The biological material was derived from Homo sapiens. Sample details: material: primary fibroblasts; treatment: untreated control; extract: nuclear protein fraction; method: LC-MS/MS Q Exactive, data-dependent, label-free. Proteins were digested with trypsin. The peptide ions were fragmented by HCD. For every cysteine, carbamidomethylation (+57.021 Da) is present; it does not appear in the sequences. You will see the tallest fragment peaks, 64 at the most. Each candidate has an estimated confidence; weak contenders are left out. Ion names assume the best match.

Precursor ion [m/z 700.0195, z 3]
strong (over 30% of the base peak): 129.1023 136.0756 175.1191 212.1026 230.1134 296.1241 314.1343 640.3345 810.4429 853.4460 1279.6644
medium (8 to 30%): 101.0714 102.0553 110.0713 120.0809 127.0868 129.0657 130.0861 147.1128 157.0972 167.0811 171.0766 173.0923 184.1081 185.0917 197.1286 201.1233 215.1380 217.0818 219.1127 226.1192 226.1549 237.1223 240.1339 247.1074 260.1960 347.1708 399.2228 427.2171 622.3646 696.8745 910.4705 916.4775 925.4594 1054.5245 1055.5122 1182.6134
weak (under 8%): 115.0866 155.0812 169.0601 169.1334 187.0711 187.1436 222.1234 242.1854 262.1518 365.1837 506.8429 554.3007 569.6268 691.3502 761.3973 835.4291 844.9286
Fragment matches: 175.1191 is y(1) +R; 622.3646 is y(5); 810.4429 is y(7) +ST; 925.4594 is y(8) +D; 1054.5245 is y(9) +E; 1182.6134 is y(10) +K; 1279.6644 is y(11) +P; 640.3345 is y(11)^2; 696.8745 is y(12)^2 +I; 761.3973 is y(13)^2 +E; 853.4460 is y(15)^2 +PS; 129.0657 is b(2) +GA; 230.1134 is b(3) +T; 844.9286 is y(15)-NH3^2; 212.1026 is b(3)-H2O; 101.0714 is a(2); 155.0812 is AT-H2O internal; 157.0972 is PS-CO internal; 167.0811 is PS-H2O internal; 173.0923 is AT internal; 185.0917 is PS internal; 217.0818 is SE internal; 219.1127 is FA internal; 226.1549 is PK internal; 296.1241 is PSE-H2O internal; 314.1343 is PSE internal; 427.2171 is PSEI internal; 102.0553 is imm E; 120.0809 is imm F; 136.0756 is imm Y
Candidates:
1) GATYPSEIPKEDSTTFAKR	99%
PTMs: none
Molecular formula: C92H144N24O32
Explained intensity: 64%
Protein match: LIM domain only protein 7 (LMO7, Q8WWI1)
Protein positions: 835-853
Taxon: Homo sapiens
Neutral mass: 2097.037 Da
Stretches of unproven order: G1-A2, P5-S6, S13-T14, T15-K18